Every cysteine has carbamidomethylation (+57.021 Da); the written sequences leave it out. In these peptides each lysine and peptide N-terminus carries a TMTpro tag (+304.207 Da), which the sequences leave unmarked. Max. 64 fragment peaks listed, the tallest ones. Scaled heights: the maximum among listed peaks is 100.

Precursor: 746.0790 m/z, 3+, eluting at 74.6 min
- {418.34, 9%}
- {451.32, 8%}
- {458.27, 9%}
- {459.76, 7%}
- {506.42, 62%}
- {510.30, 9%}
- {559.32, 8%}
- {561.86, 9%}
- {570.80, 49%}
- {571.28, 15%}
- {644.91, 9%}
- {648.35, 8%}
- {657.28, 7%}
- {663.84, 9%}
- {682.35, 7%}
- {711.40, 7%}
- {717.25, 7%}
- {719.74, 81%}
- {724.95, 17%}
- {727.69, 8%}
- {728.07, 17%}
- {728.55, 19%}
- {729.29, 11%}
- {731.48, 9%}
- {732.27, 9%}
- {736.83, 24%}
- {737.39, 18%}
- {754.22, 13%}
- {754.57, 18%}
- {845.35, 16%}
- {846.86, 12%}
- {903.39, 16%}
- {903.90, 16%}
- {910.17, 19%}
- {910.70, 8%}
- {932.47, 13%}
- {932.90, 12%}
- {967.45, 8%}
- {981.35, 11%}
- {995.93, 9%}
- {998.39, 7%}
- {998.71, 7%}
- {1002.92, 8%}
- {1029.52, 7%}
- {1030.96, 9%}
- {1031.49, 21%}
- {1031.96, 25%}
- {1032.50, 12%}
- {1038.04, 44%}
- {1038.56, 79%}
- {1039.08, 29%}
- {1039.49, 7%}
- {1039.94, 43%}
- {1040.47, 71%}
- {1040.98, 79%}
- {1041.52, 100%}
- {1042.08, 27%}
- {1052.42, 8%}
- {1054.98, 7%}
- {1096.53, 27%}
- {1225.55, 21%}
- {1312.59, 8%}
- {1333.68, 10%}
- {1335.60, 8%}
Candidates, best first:
- IETVYADETRPLLQGAR (99%)
Chemical formula: C92[13C]7H163N25[15N]2O31
Calculated monoisotopic mass: 2235.2184 Da
Error: -1.4 ppm
Cleavages seen: 13 of 16
Protein: Methylthioribose-1-phosphate isomerase (mtnA, A0A291Q4R3)
Position in protein: 190-206
Organism: Streptomyces formicae
Neutral mass: 2235.215 Da
Order not fixed by the main ion series: V4-A6, T9-R10
Marked peaks:
b1 418.34
y9++ 506.42
y10++ 570.80
b3 648.35
y6 657.28
y12++ or b9++ 663.84
y7-NH3 737.39
y7 754.57
y15++ 845.35
b12++ 846.86
b13++ 903.39
y16++ 910.17
b14++ 967.45
b6 981.35
b15++ 995.93
b16++ 1031.96
b7 1096.53
b8 1225.55

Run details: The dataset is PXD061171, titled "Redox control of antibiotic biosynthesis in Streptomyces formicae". The specimen is from Streptomyces formicae. Proteolytic enzyme: trypsin. Fragmentation: CID; instrument: Orbitrap Eclipse. MS2 resolution: low (0.5 m/z tolerance).